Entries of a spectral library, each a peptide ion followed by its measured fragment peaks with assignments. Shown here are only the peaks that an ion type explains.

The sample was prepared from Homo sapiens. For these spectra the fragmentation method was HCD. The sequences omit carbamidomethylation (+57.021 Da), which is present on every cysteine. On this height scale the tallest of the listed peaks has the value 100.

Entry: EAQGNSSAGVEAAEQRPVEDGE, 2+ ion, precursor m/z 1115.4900
mz = 129.066 | h = 4 | id = int AG
mz = 183.075 | h = 4 | id = b2-H2O
mz = 200.102 | h = 5 | id = int AQ
mz = 259.102 | h = 6 | id = int GNS
mz = 300.129 | h = 6 | id = int QGN
mz = 311.133 | h = 31 | id = b3-H2O
mz = 329.144 | h = 10 | id = b3
mz = 368.155 | h = 6 | id = b4-H2O
mz = 482.197 | h = 17 | id = b5-H2O
mz = 500.209 | h = 9 | id = b5
mz = 569.230 | h = 39 | id = b6-H2O
mz = 570.219 | h = 8 | id = b6-NH3
mz = 645.272 | h = 40 | id = y6
mz = 727.307 | h = 7 | id = b8-H2O
mz = 745.309 | h = 6 | id = b8
mz = 784.328 | h = 19 | id = b9-H2O
mz = 801.374 | h = 32 | id = y7
mz = 883.387 | h = 18 | id = b10-H2O
mz = 901.398 | h = 8 | id = b10
mz = 912.418 | h = 8 | id = y8-NH3
mz = 929.427 | h = 31 | id = y8
mz = 1015.458 | h = 8 | id = y20^2
mz = 1058.478 | h = 50 | id = y9
mz = 1129.517 | h = 48 | id = y10
mz = 1200.535 | h = 48 | id = y11
mz = 1311.570 | h = 18 | id = y12-H2O
mz = 1329.593 | h = 100 | id = y12
mz = 1428.652 | h = 22 | id = y13
mz = 1485.688 | h = 86 | id = y14
mz = 1556.713 | h = 50 | id = y15
mz = 1585.712 | h = 10 | id = b16
mz = 1643.743 | h = 34 | id = y16
mz = 1730.774 | h = 10 | id = y17
Certainty: firm